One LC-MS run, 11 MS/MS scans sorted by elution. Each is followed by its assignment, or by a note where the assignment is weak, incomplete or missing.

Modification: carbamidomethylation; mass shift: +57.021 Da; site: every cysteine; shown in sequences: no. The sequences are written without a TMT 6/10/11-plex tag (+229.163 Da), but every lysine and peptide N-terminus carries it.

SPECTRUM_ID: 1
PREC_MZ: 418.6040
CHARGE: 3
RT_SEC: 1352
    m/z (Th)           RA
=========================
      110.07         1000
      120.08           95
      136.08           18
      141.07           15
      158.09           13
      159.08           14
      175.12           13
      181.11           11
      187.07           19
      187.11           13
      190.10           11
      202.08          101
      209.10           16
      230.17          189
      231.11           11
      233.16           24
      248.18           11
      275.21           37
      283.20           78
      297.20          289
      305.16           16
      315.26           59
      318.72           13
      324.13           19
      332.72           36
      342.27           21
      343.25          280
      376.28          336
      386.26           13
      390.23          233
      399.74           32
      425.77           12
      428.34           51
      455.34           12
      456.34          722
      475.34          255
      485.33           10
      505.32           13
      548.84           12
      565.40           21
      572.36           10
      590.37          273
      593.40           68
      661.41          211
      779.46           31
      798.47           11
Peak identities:
110.07,immonium H
456.34,b2
376.28,y1
297.20,b3²⁺
343.25,b1
590.37,y3
475.34,y2
390.23,b5²⁺
661.41,y4
230.17,whole tag
593.40,b3
315.26,a1
428.34,a2
332.72,b4²⁺
399.74,y5²⁺
779.46,b5
565.40,a3
187.07,internal-AD
324.13,internal-HAD
209.10,internal-HA
159.08,internal-AD-CO
181.11,internal-HA-CO
798.47,y5
572.36,y3-H2O
Matches: {"IIHADVK": 0.99}

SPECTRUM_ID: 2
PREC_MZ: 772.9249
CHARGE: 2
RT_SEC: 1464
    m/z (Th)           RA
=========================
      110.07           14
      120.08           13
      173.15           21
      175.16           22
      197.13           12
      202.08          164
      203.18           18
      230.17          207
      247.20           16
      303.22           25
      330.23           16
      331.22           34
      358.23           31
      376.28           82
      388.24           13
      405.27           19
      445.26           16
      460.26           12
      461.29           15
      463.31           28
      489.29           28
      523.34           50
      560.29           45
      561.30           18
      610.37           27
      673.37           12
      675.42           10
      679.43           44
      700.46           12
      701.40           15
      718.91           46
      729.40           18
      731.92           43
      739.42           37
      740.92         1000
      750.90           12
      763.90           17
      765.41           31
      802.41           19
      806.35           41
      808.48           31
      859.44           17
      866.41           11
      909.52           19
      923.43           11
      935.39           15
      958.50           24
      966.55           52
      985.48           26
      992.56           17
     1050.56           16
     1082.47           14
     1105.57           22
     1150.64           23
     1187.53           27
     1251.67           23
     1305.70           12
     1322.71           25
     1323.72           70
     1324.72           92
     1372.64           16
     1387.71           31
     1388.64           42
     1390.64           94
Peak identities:
740.92,prec-CH4SO²⁺
230.17,whole tag
376.28,y1
523.34,y2
679.43,y4
331.22,b1
808.48,y5
489.29,b3
303.22,a1
958.50,b8-CH4SO
1105.57,b9-CH4SO
802.41,b6-CH4SO
909.52,y6
859.44,b7-CH4SO
992.56,y7-CH4SO
461.29,a3
120.08,immonium F
388.24,b2
673.37,b5-CH4SO
923.43,b7
866.41,b6
Matches: {"TGTM[Oxidation]TEGVFK": 0.90}

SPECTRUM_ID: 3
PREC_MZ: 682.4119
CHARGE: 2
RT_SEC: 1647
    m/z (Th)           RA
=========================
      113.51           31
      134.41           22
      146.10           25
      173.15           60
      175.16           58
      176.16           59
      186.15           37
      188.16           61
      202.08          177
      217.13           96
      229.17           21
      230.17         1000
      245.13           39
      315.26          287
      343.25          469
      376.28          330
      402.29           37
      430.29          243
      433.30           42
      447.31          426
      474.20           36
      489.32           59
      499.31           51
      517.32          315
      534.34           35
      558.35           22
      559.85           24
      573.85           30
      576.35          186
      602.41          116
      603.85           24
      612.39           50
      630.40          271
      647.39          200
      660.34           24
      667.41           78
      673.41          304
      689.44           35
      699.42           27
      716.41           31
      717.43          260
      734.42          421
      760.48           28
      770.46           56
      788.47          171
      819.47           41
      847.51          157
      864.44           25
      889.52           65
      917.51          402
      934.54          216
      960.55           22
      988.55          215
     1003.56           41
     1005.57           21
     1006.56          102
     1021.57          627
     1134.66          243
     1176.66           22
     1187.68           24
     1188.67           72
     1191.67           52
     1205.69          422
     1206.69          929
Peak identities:
230.17,whole tag
1021.57,y8
343.25,b1
447.31,y2
734.42,y5
917.51,b7
376.28,y1
517.32,b3
673.41,prec-H2O²⁺
315.26,a1
630.40,b4
717.43,b5
430.29,b2
934.54,y7
988.55,b8
647.39,y4
576.35,y3
788.47,b6
847.51,y6
602.41,a4
889.52,a7
489.32,a3
770.46,b6-H2O
499.31,b3-H2O
612.39,b4-H2O
1003.56,y8-H2O
402.29,a2
689.44,a5
716.41,y5-H2O
760.48,a6
699.42,b5-H2O
558.35,y3-H2O
960.55,a8
Matches: {"LSSLSAEAK": 0.50, "ISSLSAEAK": 0.50}
The I/L forms fit the peaks equally well.

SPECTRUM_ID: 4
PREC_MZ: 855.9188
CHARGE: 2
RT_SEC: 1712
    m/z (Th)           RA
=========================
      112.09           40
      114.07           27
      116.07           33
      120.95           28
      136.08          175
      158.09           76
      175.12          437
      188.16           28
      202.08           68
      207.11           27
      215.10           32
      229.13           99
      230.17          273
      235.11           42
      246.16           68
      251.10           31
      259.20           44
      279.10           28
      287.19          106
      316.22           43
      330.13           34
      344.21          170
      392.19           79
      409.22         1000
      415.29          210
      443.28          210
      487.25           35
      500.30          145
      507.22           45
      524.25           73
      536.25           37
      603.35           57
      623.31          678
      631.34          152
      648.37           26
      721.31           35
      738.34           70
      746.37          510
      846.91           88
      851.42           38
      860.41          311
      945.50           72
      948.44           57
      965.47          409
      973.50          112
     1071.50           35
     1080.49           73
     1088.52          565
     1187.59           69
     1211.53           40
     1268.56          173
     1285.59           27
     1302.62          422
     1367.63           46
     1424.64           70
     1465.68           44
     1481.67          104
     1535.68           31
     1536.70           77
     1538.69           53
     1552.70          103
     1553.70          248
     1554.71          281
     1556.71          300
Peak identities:
409.22,y3
623.31,y5
1088.52,b9
746.37,b6
175.12,y1
1302.62,b11
965.47,y8
860.41,b7
230.17,whole tag
443.28,b3
415.29,a3
136.08,immonium Y
1268.56,y11
344.21,b2
631.34,b5
500.30,b4
973.50,b8
287.19,b1
229.13,y2-NH3
846.91,prec-H2O²⁺
392.19,y3-NH3
158.09,y1-NH3
524.25,y4
1080.49,y9
945.50,a8
1424.64,y13
738.34,y6
1187.59,b10
246.16,y2
948.44,y8-NH3
603.35,a5
1367.63,y12
507.22,y4-NH3
1465.68,b12
259.20,a1
316.22,a2
235.11,internal-YA
1211.53,y10
112.09,immonium R-NH3
851.42,y7
721.31,y6-NH3
1071.50,b9-NH3
330.13,internal-DVD
215.10,internal-DV
251.10,internal-DY-CO
279.10,internal-DY
207.11,internal-YA-CO
1285.59,b11-NH3
Matches: {"GGVGMDNIDVDYAR": 0.99}

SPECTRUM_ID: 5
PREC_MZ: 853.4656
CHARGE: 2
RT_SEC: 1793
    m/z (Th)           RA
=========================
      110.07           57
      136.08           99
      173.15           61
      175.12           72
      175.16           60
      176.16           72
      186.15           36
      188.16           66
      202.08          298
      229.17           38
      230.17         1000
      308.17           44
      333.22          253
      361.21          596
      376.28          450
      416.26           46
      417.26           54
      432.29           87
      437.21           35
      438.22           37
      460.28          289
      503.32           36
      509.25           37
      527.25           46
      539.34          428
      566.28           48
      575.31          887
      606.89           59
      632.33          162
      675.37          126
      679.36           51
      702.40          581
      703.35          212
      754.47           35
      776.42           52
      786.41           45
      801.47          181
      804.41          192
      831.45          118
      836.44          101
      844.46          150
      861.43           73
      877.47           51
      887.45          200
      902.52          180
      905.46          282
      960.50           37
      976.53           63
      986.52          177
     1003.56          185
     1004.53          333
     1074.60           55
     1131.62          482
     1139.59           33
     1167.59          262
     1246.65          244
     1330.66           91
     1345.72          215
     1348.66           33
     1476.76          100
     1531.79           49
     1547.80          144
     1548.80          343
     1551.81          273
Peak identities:
230.17,whole tag
575.31,b3
361.21,b1
702.40,y3
1131.62,y8
376.28,y1
539.34,y2
1004.53,b8
460.28,b2
905.46,b7
1167.59,b9
333.22,a1
1246.65,y9
1345.72,y10
887.45,b7-H2O
804.41,b6
1003.56,y6
801.47,y4
902.52,y5
986.52,b8-H2O
632.33,b4
844.46,prec-H2O²⁺
136.08,immonium Y
1330.66,b10
432.29,a2
976.53,a8
1074.60,y7
776.42,a6
877.47,a7
786.41,b6-H2O
1139.59,a9
Matches: {"MVDGATTVYYK": 0.99}

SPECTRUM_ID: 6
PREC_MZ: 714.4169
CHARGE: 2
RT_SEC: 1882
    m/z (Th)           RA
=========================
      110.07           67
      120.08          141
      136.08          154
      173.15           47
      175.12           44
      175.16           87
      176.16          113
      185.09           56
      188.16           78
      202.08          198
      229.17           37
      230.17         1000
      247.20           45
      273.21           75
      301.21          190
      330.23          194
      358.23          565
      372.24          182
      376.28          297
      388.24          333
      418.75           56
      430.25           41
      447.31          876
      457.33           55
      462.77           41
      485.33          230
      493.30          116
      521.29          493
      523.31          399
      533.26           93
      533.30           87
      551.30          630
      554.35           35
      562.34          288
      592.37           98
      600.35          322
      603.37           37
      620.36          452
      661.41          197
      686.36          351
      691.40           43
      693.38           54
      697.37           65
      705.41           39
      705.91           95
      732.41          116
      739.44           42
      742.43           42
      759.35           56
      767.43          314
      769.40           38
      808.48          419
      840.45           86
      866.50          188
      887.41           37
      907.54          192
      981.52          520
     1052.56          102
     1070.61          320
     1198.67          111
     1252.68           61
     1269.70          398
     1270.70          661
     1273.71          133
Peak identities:
230.17,whole tag
447.31,y2
358.23,b1
981.52,b6
521.29,b2
620.36,b3
808.48,y5
1070.61,y7
767.43,b4
376.28,y1
562.34,y3
661.41,y4
330.23,a1
907.54,y6
866.50,b5
136.08,immonium Y
120.08,immonium F
493.30,a2
1052.56,b7
592.37,a3
705.91,prec-NH3²⁺
739.44,a4
705.41,prec-H2O²⁺
Matches: {"QYVFVDAK": 0.99}

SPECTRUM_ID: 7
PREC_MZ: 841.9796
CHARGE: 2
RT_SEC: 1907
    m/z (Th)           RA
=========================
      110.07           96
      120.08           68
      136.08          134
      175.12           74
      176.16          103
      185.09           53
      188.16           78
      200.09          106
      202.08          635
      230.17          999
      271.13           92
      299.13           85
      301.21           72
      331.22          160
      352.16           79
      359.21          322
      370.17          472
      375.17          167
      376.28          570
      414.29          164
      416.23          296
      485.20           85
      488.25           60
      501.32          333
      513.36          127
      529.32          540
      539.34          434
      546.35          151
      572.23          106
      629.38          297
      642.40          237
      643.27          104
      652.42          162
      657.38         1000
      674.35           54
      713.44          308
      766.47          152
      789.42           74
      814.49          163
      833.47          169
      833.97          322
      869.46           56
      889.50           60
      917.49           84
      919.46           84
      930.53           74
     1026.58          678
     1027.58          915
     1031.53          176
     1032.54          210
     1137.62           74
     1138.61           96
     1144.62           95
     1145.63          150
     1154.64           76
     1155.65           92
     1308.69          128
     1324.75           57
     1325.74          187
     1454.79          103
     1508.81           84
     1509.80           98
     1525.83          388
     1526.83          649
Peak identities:
657.38,b4
230.17,whole tag
1026.58,y6
376.28,y1
529.32,b3
539.34,y2
501.32,a3
359.21,b1
833.97,prec-NH3²⁺ isotope
629.38,a4
416.23,b2
1032.54,b7 isotope
1031.53,b7
833.47,prec-NH3²⁺
375.17,internal-PYN
652.42,y3
331.22,a1
766.47,y4
136.08,immonium Y
1144.62,b8
1155.65,y7 isotope
917.49,b6
1154.64,y7
1137.62,y7-NH3
488.25,internal-PYNI
889.50,a6
1324.75,y9
Matches: {"EGLQPYNIYK": 0.85, "EGLQPYNLYK": 0.15}
The I/L forms fit the peaks equally well.

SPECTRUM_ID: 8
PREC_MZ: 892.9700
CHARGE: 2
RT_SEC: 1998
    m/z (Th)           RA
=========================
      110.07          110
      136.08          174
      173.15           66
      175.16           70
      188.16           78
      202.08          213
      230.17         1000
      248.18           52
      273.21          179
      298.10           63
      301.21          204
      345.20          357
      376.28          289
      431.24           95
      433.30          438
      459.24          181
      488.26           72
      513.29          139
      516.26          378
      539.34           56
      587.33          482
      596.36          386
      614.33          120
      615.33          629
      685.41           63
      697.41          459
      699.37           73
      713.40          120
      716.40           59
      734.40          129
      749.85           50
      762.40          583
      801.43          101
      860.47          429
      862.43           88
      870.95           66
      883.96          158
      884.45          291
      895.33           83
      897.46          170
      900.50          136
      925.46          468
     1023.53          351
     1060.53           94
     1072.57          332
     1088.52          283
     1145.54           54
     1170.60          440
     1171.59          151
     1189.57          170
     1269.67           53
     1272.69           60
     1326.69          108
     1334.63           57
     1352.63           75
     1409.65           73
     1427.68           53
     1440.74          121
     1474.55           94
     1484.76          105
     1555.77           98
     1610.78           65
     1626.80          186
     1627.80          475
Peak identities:
230.17,whole tag
615.33,b4
762.40,b5
587.33,a4
925.46,b6
697.41,y4
1170.60,y7
433.30,y2
860.47,y5
596.36,y3
516.26,b3
345.20,b1
1023.53,y6
884.45,prec-NH3²⁺
376.28,y1
1088.52,b7
459.24,b2
136.08,immonium Y
1189.57,b8
897.46,a6
883.96,prec-H2O²⁺
734.40,a5
1440.74,y10
1326.69,y9
431.24,a2
1060.53,a7
1352.63,b9
1409.65,b10
488.26,a3
1334.63,b9-H2O
1269.67,y8
Matches: {"DNGVFYYTYGK": 0.99}

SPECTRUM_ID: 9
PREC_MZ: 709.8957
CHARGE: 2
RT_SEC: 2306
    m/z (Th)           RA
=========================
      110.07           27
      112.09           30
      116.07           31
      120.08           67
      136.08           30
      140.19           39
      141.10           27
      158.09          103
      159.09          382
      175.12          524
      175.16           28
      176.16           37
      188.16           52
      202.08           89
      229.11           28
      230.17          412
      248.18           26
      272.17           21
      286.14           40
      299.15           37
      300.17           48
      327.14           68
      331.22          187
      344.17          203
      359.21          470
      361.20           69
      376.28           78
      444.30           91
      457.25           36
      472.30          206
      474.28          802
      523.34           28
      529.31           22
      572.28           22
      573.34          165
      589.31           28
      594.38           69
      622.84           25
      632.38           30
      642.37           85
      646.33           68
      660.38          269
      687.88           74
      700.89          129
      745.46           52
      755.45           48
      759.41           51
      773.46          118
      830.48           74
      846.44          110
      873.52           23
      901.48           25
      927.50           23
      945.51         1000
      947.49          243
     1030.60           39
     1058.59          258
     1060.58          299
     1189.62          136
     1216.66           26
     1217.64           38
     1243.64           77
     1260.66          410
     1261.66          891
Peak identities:
945.51,b7
474.28,y3
175.12,y1
359.21,b1
230.17,whole tag
159.09,immonium W
1060.58,y9
660.38,b4
1058.59,b8
947.49,y8
472.30,b2
344.17,y2-NH3
331.22,a1
573.34,b3
700.89,prec-H2O²⁺
773.46,b5
846.44,y7
158.09,y1-NH3
444.30,a2
642.37,b4-H2O
830.48,b6
361.20,y2
646.33,y5
745.46,a5
759.41,y6
300.17,internal-LW
755.45,b5-H2O
286.14,internal-IGD
1030.60,a8
457.25,y3-NH3
112.09,immonium R-NH3
632.38,a4
589.31,y4
927.50,b7-H2O
572.28,y4-NH3
272.17,internal-LW-CO
Matches: {"EITSIGDLWR": 0.99}

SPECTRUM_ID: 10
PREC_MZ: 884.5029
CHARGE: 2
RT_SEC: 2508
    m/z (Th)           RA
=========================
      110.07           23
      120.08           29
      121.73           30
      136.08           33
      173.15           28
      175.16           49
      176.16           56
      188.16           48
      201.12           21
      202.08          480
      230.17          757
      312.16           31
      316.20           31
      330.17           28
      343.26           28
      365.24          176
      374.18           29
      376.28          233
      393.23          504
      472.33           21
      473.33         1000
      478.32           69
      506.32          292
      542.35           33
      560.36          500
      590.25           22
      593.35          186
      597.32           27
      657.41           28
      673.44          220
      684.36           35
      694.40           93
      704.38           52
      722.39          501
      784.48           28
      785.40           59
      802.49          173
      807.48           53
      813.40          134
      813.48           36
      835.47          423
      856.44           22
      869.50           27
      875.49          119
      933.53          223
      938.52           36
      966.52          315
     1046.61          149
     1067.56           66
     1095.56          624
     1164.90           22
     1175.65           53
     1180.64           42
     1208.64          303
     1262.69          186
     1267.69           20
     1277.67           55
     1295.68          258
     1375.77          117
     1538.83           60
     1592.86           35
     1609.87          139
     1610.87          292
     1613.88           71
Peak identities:
473.33,y2
230.17,whole tag
1095.56,b7
393.23,b1
722.39,b4
560.36,y3
835.47,b5
966.52,b6
1208.64,b8
506.32,b2
1295.68,b9
376.28,y1
933.53,y6
673.44,y4
593.35,b3
1262.69,y9
365.24,a1
802.49,y5
1046.61,y7
875.49,prec-H2O²⁺
1375.77,y10
694.40,a4
478.32,a2
1067.56,a7
1277.67,b9-H2O
807.48,a5
1175.65,y8
704.38,b4-H2O
1180.64,a8
938.52,a6
542.35,y3-H2O
136.08,immonium Y
312.16,internal-LSE-H2O
374.18,internal-ELM
330.17,internal-LSE
784.48,y5-H2O
201.12,internal-LS
1267.69,a9
Matches: {"YLSELMEISPK": 0.99}

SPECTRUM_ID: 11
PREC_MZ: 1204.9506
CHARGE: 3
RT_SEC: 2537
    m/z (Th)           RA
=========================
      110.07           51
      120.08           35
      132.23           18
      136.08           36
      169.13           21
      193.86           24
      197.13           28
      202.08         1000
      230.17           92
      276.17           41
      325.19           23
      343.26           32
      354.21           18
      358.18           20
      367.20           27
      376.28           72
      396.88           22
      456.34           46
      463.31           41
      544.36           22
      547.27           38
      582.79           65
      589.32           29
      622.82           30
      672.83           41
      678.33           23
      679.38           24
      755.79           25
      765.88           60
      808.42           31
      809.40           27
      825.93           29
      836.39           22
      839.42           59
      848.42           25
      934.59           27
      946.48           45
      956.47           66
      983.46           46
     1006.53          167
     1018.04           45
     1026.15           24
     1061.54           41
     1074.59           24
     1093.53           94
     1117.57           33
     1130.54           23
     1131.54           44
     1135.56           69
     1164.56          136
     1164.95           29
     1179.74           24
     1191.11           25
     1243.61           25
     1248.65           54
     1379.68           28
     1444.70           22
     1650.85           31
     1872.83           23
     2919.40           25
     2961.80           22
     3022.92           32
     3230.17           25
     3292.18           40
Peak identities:
1006.53,y7
1164.56,b8
1093.53,b7
230.17,whole tag
376.28,y1
1135.56,y8
956.47,b6
582.79,b8²⁺
765.88,b12-H2O²⁺
839.42,b13-H2O²⁺
1248.65,y9
110.07,immonium H
946.48,b15²⁺
672.83,b10-H2O²⁺
463.31,y2
547.27,b7²⁺
136.08,immonium Y
120.08,immonium F
343.26,b1
1650.85,y13
808.42,y5
589.32,b3
825.93,y13²⁺
1379.68,y10
197.13,internal-PV
809.40,b5
848.42,b13²⁺
1243.61,b9-H2O
679.38,y4
325.19,internal-PVAG
169.13,internal-PV-CO
Matches: {"LMDYGFHAPTVSFPVAGTLMIEPTESESK": 0.99}

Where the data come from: Species: Chryseobacterium sp. P567. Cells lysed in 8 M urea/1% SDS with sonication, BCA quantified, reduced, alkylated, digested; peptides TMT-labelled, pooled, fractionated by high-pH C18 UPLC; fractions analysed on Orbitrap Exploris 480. The sample: strain: WX1; material: cells; time: 24 h; medium: doxycycline degradation medium. The peptides result from digestion with trypsin. Instrument and fragmentation method: Orbitrap Exploris 480, HCD.